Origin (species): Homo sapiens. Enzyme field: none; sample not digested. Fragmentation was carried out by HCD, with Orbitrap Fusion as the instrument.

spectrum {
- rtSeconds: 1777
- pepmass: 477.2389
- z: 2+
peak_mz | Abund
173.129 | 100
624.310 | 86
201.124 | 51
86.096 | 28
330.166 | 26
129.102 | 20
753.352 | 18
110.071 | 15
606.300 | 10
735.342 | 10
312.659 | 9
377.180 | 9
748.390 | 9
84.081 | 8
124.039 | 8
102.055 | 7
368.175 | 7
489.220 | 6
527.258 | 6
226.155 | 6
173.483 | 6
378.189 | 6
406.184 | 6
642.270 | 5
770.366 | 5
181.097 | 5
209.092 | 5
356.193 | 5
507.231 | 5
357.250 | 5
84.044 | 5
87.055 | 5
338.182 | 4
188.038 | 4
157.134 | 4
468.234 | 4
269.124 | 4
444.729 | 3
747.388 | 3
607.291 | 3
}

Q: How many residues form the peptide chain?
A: It contains 9 residues.

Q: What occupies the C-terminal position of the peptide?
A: Residue: valine (V).

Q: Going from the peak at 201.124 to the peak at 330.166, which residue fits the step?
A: It works out to 129.042, which fits glutamate (E) (residue mass 129.043).

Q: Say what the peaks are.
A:
y3+ +HTV 356.19
y5+ +GN 527.26
y6+ +P 624.31
y6++ 312.66
y7+ +E 753.35
y7++ 377.18
b2+ +SL 201.12
b3+ +E 330.17
b7+ 735.34
b7++ 368.18
y3-H2O+ 338.18
y6-H2O+ 606.30
a2+ 173.13
prec-H2O++ 468.23
internal PGN 269.12
internal PGNH 406.18
internal PGNHT 507.23
immonium E-H2O 84.04
immonium L/I 86.10
immonium N 87.06
immonium E 102.06
immonium H 110.07

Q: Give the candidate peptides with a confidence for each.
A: SLEPGNHTV
How sure: 99%
Other possibilities: nothing close

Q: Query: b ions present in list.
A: b2, b3 and b7.

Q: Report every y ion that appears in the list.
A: y3, y5, y6 and y7.

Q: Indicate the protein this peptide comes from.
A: Oncostatin-M-specific receptor subunit beta (OSMR, Q99650), residues 441 to 449.

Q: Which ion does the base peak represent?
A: The signal at m/z 173.129 is annotated a2+: the first 2 residues (SL), charge 1+, minus CO.